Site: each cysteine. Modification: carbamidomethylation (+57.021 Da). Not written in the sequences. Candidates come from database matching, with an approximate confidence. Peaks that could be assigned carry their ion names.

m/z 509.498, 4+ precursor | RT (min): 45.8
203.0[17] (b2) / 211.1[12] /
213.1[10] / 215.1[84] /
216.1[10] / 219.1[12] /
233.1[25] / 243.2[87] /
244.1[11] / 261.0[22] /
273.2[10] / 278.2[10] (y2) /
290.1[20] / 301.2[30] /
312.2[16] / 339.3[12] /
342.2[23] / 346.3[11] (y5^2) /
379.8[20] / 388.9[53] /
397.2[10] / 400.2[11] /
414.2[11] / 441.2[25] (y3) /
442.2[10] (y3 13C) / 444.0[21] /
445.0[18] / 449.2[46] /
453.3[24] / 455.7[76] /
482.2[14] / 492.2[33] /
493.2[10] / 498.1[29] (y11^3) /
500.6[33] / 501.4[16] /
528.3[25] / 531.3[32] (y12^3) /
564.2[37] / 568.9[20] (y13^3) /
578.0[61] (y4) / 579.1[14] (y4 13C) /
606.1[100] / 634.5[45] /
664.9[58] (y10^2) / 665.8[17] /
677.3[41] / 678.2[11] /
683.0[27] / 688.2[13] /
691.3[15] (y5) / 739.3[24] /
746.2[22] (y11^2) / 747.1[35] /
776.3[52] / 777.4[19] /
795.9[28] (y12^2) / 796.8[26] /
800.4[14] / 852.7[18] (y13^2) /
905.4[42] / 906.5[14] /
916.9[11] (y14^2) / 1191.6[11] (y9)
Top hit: AMEIVYHEEELLHYMK - very high
Modifications: none | Theoretical neutral mass: 2033.9591 Da | Cleavages seen: 10 of 15 | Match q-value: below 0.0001 | Measured neutral mass: 2033.963 Da | Residues the ladder does not order: A1-M2, E8-L11, M15-K16

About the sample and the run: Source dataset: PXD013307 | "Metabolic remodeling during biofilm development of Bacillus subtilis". Taxon: Bacillus subtilis subsp. subtilis NCIB 3610 = ATCC 6051 = DSM 10. The sample: strain: NCIB 3610; material: pellicle biofilm cells; time: 32 h. Digestion of the proteins employed trypsin. Fragmentation method: HCD. The fragment scans are low resolution (about ±0.5 m/z).